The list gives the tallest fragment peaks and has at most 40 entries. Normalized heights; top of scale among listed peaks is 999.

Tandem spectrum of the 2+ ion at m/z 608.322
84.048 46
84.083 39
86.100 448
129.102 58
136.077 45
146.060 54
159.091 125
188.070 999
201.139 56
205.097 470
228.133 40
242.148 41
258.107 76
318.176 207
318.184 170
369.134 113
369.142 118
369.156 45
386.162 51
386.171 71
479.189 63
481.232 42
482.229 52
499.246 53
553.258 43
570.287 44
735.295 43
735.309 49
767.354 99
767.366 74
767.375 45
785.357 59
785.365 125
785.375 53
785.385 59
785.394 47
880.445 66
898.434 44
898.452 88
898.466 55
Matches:
#1 QEQLATGGILW, probability 99%
Modifications: none
Explained intensity: 35%
From protein: Cytochrome c oxidase assembly protein COX18, mitochondrial (COX18, Q8N8Q8)
Location: 204-214
Species: Homo sapiens
Observed mass: 1214.629 Da
Residues the ladder does not order: Q1-E2, T6-G8
Interpreted peaks:
84.048 46 ?
84.083 39 ?
86.100 448 ?
129.102 58 ?
136.077 45 ?
146.060 54 ?
159.091 125 W immonium
188.070 999 ?
201.139 56 ?
205.097 470 y1
228.133 40 int. GGI
242.148 41 ?
258.107 76 b2
318.176 207 ?
318.184 170 y2
369.134 113 ?
369.142 118 b3-NH3
369.156 45 ?
386.162 51 ?
386.171 71 b3
479.189 63 ?
481.232 42 b4-H2O
482.229 52 b4-NH3
499.246 53 b4
553.258 43 b5-NH3
570.287 44 b5
735.295 43 ?
735.309 49 ?
767.354 99 ?
767.366 74 b8-H2O
767.375 45 ?
785.357 59 ?
785.365 125 ?
785.375 53 b8
785.385 59 ?
785.394 47 ?
880.445 66 b9-H2O
898.434 44 ?
898.452 88 ?
898.466 55 b9

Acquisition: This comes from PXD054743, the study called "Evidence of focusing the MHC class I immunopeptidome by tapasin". Material from Homo sapiens was analysed. Sample conditions: strain: LCL 721.220; material: B-lymphoblast cell line; genotype: HLA-B*44:02 with tapasin; extract: MHC class I immunoaffinity purified peptides, acid eluted; fraction: 8. No digest: the peptides were measured without adding a protease. The spectra were recorded on TripleTOF 5600.